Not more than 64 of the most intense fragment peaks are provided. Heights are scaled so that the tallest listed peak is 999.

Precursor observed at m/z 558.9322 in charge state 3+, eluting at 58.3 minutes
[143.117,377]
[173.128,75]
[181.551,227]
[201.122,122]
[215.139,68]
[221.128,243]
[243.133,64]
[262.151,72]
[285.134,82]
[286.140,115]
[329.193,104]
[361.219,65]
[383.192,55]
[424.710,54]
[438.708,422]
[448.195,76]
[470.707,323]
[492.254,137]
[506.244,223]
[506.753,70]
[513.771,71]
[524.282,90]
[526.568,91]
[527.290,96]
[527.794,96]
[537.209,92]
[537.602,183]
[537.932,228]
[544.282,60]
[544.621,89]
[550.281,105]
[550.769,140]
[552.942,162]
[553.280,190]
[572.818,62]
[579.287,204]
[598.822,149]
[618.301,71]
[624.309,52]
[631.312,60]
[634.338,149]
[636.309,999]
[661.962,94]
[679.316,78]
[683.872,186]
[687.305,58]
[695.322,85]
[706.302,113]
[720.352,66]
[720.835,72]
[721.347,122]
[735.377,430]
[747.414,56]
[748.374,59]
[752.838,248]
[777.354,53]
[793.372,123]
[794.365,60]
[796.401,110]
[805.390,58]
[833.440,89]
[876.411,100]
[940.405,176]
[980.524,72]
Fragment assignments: 329.193 -> y3 +GPR, 492.254 -> y4 +Y, 579.287 -> y5 +S, 636.309 -> y6 +G, 735.377 -> y7 +V, 695.322 -> y12++, 752.838 -> y13++ +D, 286.140 -> b2 +[Carbamidomethyl]-ID, 793.372 -> b6, 940.405 -> b7 +M[Oxidation], 470.707 -> b7++, 618.301 -> y6-H2O, 876.411 -> b7-CH4SO, 143.117 -> a1
Rank 1: [Carbamidomethyl]-IDKTDYM[Oxidation]VGSYGPR 70%; or ID[Carbamidomethyl]KTDYM[Oxidation]VGSYGPR 10%; or anything else 20%

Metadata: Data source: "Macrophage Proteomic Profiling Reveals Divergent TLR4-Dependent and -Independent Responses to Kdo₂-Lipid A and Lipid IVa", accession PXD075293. Origin (species): Mus musculus. Sample details: strain: immortalized bone-marrow-derived macrophages (iBMDM); material: cells; genotype: wild type; treatment: Pam3CSK4 priming then transfected Kdo2-lipid A (double stimulation); time: 6 h priming then 24 h transfection. The peptides result from digestion with trypsin. Spectra were acquired by HCD fragmentation; the instrument was LTQ Orbitrap Elite.